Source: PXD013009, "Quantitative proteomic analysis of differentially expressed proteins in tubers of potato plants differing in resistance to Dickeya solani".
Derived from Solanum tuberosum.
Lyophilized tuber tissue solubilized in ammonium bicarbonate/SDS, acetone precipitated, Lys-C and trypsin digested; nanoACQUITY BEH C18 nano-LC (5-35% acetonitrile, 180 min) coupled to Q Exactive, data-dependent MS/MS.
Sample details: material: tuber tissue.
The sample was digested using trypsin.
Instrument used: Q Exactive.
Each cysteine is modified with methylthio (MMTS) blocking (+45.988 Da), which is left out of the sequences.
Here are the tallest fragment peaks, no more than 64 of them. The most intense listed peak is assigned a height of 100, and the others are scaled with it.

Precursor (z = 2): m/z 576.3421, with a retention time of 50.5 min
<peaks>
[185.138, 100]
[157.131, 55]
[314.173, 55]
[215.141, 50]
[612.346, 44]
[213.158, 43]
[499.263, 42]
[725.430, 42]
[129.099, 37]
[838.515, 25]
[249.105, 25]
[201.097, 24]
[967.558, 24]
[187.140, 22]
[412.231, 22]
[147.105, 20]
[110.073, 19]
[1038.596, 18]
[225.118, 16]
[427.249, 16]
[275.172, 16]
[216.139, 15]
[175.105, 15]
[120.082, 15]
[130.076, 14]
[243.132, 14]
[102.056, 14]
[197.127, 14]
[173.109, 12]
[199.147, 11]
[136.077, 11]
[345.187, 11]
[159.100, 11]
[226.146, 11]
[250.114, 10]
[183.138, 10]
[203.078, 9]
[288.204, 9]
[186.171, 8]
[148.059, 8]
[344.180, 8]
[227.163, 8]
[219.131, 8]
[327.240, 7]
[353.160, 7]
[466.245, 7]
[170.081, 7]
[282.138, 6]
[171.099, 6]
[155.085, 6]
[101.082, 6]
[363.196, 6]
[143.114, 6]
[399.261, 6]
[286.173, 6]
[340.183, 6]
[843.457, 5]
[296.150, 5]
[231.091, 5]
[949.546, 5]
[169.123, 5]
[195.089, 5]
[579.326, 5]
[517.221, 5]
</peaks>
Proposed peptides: {"IAELLISHGAK": "99%"}
PTMs: none
Formula: C52H90N14O15
Calculated mass: 1150.6710 Da
Order not fixed by the main ion series: G9-K11
Fragment annotation: [(102.056, "imm E"), (110.073, "imm H"), (275.172, "y3"), (286.173, "a3"), (314.173, "b3"), (353.160, "int(SHGA)"), (412.231, "y4"), (499.263, "y5"), (612.346, "y6"), (725.430, "y7"), (838.515, "y8"), (949.546, "y9-H2O"), (967.558, "y9"), (1038.596, "y10")]